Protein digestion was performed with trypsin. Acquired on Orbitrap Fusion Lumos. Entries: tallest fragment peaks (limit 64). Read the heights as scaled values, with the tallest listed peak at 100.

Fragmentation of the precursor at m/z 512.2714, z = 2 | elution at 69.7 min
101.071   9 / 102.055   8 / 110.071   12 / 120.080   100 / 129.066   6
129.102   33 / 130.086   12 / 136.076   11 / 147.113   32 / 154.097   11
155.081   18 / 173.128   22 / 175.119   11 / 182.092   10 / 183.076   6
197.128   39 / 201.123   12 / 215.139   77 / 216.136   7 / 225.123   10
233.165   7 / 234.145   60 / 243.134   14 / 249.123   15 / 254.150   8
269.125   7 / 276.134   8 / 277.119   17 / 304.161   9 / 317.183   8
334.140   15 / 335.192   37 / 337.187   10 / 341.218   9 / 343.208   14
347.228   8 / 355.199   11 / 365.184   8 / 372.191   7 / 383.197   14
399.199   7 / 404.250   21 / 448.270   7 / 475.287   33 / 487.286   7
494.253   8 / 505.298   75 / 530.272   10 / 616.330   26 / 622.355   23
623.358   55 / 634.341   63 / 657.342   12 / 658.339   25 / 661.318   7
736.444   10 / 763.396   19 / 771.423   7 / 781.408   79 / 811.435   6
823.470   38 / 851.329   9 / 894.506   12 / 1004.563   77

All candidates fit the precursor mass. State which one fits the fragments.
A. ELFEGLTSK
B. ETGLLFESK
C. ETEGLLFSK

(A)
Tally of matched b and y ions: 7 for A, 3 for B and 3 for C.

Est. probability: 99%
Annotation: 120.080: Imm-F; 781.408: y7+; 215.139: a2+; 505.298: y5+; 634.341: y6+; 234.145: y2+; 335.192: y3+; 129.102: y1-H2O+; 147.113: y1+; 616.330: y6-H2O+; 763.396: y7-H2O+; 277.119: int(FE); 334.140: int(FEG); 249.123: int(FE-CO); 243.134: b2+; 130.086: y1-NH3+; 225.123: b2-H2O+; 102.055: a1+; 317.183: y3-H2O+; 487.286: y5-H2O+; 216.136: y2-H2O+; 372.191: b3-H2O+